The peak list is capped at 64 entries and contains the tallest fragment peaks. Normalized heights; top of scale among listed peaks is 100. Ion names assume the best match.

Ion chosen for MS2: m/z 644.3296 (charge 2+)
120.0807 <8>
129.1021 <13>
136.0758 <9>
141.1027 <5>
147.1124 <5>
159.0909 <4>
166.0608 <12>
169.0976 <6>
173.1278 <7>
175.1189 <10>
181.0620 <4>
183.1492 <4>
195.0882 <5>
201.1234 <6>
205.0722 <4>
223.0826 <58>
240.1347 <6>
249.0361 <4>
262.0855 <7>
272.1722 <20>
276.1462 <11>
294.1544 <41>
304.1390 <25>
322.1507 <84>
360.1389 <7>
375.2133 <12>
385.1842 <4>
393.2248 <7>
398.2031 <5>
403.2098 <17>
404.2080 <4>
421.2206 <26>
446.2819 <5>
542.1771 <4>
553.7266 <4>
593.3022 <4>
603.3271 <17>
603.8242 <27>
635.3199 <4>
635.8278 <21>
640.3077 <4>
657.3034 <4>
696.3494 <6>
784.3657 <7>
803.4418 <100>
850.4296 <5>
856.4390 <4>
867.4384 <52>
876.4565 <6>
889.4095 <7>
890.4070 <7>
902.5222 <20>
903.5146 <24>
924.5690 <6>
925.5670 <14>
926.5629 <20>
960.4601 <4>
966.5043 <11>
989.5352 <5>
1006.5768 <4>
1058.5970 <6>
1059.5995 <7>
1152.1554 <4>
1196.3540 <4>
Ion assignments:
ion	m/z
immonium Y	136.0758
b1	166.0608
y1	175.1189
a2	195.0882
b2-H2O	205.0722
b2	223.0826
a3	294.1544
b3-H2O	304.1390
b3	322.1507
a4	393.2248
b4-H2O	403.2098
b4	421.2206
y5-CH4SO	593.3022
p-H2O(2+)	635.3199
y5	657.3034
b8	803.4418
y7	867.4384
b9	966.5043
y10-CH4SO	1058.5970
y10-CH4SO iso1	1059.5995
Best hit: [Formyl]-HGVVPLATYM[Oxidation]R, moderate, 65%
Neutral mass: 1286.645 Da

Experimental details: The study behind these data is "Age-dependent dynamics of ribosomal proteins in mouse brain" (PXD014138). Sample species: Mus musculus. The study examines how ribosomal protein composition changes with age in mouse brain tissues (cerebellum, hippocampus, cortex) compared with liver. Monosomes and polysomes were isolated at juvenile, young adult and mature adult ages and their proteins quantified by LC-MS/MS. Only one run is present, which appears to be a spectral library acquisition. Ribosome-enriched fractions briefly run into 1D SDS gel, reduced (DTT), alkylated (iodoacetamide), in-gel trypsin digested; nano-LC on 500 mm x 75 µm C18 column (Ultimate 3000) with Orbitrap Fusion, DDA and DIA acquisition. Recorded for this sample: strain: CD-1 IGS. The proteins had been digested by trypsin. Spectra from Orbitrap Fusion.